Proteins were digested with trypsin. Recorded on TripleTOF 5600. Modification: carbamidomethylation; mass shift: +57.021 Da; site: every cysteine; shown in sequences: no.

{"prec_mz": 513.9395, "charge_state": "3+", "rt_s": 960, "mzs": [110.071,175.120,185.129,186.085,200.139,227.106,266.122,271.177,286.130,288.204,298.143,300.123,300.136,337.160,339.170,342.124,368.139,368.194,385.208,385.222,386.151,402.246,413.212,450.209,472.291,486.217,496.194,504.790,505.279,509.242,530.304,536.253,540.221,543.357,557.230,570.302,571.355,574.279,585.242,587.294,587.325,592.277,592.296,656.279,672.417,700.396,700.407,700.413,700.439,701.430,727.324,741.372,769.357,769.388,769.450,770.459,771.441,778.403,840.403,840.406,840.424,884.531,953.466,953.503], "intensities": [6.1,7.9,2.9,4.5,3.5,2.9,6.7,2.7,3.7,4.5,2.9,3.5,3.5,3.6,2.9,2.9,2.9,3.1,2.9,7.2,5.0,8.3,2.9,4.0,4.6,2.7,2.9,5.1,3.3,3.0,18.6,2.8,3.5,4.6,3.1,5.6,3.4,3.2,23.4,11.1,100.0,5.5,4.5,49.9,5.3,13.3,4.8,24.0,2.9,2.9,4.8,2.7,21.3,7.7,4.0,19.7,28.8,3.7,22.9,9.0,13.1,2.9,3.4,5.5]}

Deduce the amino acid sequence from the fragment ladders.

Neutral precursor mass: 1538.797 Da, from m/z 513.9395 at charge 3+.

Reading the y ions from the C-terminus, with water plus a proton (19.018) as the start:
y1 175.120: +156.102 = R
y2 288.204: +113.084 = L/I
y3 402.246: +114.042 = N
y4 530.304: +128.058 = Q
y5 587.325: +57.021 = G
y6 700.407: +113.082 = L/I
y7 771.441: +71.034 = A
y8 884.531: +113.090 = L/I
From the final y ion to the whole peptide (MH+): 655.27 = a gap, not read here

b ladder, starting at 1.007 for a proton, read from the N-terminus:
b? 386.151: +385.144 = a gap, not read here
b? 585.242: +199.091 = a gap (could be A + Q, in either order)
b? 656.279: +71.037 = A
b? 769.357: +113.078 = L/I
b? 840.403: +71.046 = A
b? 953.503: +113.100 = L/I

Combined: <385.144><199.091>ALALGQNLR. These steps give only the mass of each gap. L is written for L/I.

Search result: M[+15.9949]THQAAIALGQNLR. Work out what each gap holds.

385.144 Da is M[+15.9949]TH, whose residues add up to 385.142.
199.091 Da is QA, whose residues add up to 199.096.
Whole peptide: calculated 1538.799 Da, measured 1538.797.

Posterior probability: 99%
Explained peaks: [(110.071, "immonium H"), (175.120, "y1"), (185.129, "internal AI"), (271.177, "y2-NH3"), (288.204, "y2"), (337.160, "internal HQA"), (368.139, "b3-H2O"), (385.222, "y3-NH3"), (386.151, "b3"), (402.246, "y3"), (413.212, "internal LGQN"), (450.209, "b4-CH4SO"), (496.194, "b4-H2O"), (530.304, "y4"), (570.302, "y5-NH3"), (585.242, "b5"), (587.325, "y5"), (656.279, "b6"), (700.407, "y6"), (741.372, "a7"), (769.357, "b7"), (771.441, "y7"), (840.403, "b8"), (884.531, "y8"), (953.503, "b9")]